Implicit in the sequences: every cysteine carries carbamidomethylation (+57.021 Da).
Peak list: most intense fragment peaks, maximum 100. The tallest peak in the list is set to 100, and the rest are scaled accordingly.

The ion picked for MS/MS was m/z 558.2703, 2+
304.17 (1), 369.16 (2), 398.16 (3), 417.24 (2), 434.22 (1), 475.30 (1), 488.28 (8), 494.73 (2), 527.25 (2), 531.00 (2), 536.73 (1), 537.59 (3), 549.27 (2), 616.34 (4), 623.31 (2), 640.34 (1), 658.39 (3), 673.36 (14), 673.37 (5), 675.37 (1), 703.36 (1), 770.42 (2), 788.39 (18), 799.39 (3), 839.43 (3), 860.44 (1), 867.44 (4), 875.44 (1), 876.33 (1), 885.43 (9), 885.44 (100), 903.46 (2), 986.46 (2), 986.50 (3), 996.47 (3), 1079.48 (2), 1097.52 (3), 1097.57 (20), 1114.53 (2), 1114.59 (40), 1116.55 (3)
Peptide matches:
* ETPDGQALER (confidence 0.99)
PTMs: none
Precursor mass error: +0.5 ppm
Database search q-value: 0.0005
Measured neutral mass: 1114.526 Da
Residues whose order the peaks leave open: L8-R10
Annotation: 398.16 [int PDGQ], 417.24 [y3], 434.22 [y8-18(2+)], 488.28 [y4], 549.27 [precursor-18(2+)], 616.34 [y5], 673.36 [y6], 788.39 [y7], 867.44 [y8-18], 885.44 [y8], 986.50 [y9]

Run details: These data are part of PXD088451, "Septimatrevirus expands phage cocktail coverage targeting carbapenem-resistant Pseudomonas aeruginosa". Digestion: trypsin. Which instrument? timsTOF HT.